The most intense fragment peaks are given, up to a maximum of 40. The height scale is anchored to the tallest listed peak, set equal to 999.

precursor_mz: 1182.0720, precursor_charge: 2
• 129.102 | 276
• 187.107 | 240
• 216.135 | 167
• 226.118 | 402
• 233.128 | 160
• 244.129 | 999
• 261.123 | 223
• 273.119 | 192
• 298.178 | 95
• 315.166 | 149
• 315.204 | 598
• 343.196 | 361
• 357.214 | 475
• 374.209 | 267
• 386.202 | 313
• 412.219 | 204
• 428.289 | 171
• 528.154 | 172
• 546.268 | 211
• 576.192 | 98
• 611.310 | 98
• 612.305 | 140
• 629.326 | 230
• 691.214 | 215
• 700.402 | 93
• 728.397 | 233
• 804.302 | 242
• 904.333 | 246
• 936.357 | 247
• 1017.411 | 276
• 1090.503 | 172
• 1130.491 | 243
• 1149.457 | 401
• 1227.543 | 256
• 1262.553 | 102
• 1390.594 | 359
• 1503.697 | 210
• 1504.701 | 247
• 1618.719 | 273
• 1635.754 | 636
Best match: VSGVLSNAPYLLNVDC[Carbamidomethyl]DHYIN
Conf.: fairly high
Other candidates: none
PTMs: carbamidomethylation on C16
Chemical formula: C104H159N27O34S
Calculated mass: 2362.1263 Da
Precursor mass error: +1.3 ppm
Cleavages seen: 8 of 20
Observed mass: 2362.129 Da
Residues the ladder does not order: V1-S2, L5-A8, P9-L11, N13-V14, D15-D17, H18-N21
Peaks accounted for: 187.107 -> b2, 216.135 -> a3, 226.118 -> b3-H2O, 233.128 -> int PY-CO, 244.129 -> b3, 261.123 -> int PY, 273.119 -> int SNA, 315.166 -> int LSN, 315.204 -> a4, 343.196 -> b4, 357.214 -> int SGVL, 374.209 -> int PYL, 386.202 -> int LSNA, 528.154 -> int DC[Carbamidomethyl]DH, 546.268 -> y4, 576.192 -> int C[Carbamidomethyl]DHY, 700.402 -> a8, 728.397 -> b8, 804.302 -> y6-NH3, 936.357 -> y7, 1017.411 -> y8-H2O, 1149.457 -> y9, 1262.553 -> y10, 1618.719 -> y13-NH3, 1635.754 -> y13

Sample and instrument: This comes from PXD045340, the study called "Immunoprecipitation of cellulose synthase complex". Biological source: Arabidopsis thaliana. Sample details: material: seedlings; genotype: expressing LTi6b-GFP; treatment: control bait LTi6b-GFP; time: 10 days old; extract: GFP-Trap immunoprecipitation, on-bead trypsin digest. Enzymatic digestion was performed using trypsin. The spectra come from Q Exactive, and fragmentation was by HCD.